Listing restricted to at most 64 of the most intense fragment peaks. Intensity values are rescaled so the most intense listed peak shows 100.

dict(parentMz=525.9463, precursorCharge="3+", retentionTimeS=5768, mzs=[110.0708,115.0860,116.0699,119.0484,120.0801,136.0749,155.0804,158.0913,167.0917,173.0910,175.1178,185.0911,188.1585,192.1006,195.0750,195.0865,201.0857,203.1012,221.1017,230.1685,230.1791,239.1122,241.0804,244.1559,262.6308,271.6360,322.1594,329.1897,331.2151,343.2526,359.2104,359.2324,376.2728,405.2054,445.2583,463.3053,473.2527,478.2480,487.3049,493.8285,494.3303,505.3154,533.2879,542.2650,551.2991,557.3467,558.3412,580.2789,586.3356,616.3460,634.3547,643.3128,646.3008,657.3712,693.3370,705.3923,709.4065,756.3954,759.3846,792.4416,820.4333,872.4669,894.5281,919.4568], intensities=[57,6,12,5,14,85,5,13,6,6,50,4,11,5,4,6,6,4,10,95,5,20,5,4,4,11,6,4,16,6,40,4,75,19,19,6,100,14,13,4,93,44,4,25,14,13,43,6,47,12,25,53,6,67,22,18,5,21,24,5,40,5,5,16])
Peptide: (+229.16)-ENIAYLTHTER
Match probability: 99%
Molecular formula: C66[13C]4H111N18[15N]O22 | Explained intensity: 62% | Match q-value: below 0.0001 | Measured neutral mass: 1574.817 Da | Order not fixed by the main ion series: T9-E10
Interpreted peaks: 110.07 imm H, 136.07 imm Y, 158.09 y1-NH3, 175.12 y1, 221.10 internal TH-H2O, 230.17 whole tag, 239.11 internal TH, 262.63 y4-H2O++, 271.64 y4++, 322.16 y5++, 331.22 a1, 359.21 b1, 405.21 y3, 445.26 a2, 473.25 b2, 542.27 y4, 558.34 a3, 586.34 b3, 643.31 y5, 657.37 b4, 756.40 y6, 792.44 a5, 820.43 b5, 919.46 y7

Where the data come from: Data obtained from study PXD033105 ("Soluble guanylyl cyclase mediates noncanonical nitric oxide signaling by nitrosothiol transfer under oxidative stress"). Species in the dataset: Mus musculus and Rattus norvegicus. Digestion of the proteins employed trypsin. Measured on Q Exactive HF.